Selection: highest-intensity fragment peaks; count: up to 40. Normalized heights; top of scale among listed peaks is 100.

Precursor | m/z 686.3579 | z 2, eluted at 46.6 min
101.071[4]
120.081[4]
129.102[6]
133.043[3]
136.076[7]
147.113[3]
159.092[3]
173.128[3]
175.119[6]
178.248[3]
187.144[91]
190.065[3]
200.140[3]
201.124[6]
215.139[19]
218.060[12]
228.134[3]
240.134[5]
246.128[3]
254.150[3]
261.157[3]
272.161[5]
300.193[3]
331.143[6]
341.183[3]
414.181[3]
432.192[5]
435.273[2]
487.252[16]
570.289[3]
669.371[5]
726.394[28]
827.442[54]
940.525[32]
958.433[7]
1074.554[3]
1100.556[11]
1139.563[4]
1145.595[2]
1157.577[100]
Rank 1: TIGC(cam)LTGSFFLR
Certainty: very high, 99%
Other possibilities: -
Mods: carbamidomethylation on C4
Formula: C62H98N16O17S
Calculated mass: 1370.7017 Da
Precursor mass error: -0.3 ppm
Share of listed intensity explained: 82%
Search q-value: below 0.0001
Order not fixed by the main ion series: T1-I2, S8-F9, F10-L11
Marked peaks:
101.071[4] <?>
120.081[4] <imm(F)>
129.102[6] <?>
133.043[3] <imm(C(cam))>
136.076[7] <?>
147.113[3] <?>
159.092[3] <?>
173.128[3] <?>
175.119[6] <y1>
178.248[3] <?>
187.144[91] <a2>
190.065[3] <int(GC(cam)-CO)>
200.140[3] <?>
201.124[6] <?>
215.139[19] <b2>
218.060[12] <int(GC(cam))>
228.134[3] <?>
240.134[5] <?>
246.128[3] <?>
254.150[3] <b3-H2O>
261.157[3] <?>
272.161[5] <b3>
300.193[3] <?>
331.143[6] <int(IGC(cam))>
341.183[3] <?>
414.181[3] <b4-H2O>
432.192[5] <b4>
435.273[2] <y3>
487.252[16] <?>
570.289[3] <y10-H2O^2>
669.371[5] <y5>
726.394[28] <y6>
827.442[54] <y7>
940.525[32] <y8>
958.433[7] <?>
1074.554[3] <?>
1100.556[11] <y9>
1139.563[4] <y10-H2O>
1145.595[2] <?>
1157.577[100] <y10>

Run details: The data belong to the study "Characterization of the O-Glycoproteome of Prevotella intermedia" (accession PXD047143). Sample from Prevotella intermedia ATCC 25611 = DSM 20706. Experimental condition: strain: ATCC 25611. For digestion, trypsin was used. These spectra were measured on Orbitrap Fusion Lumos.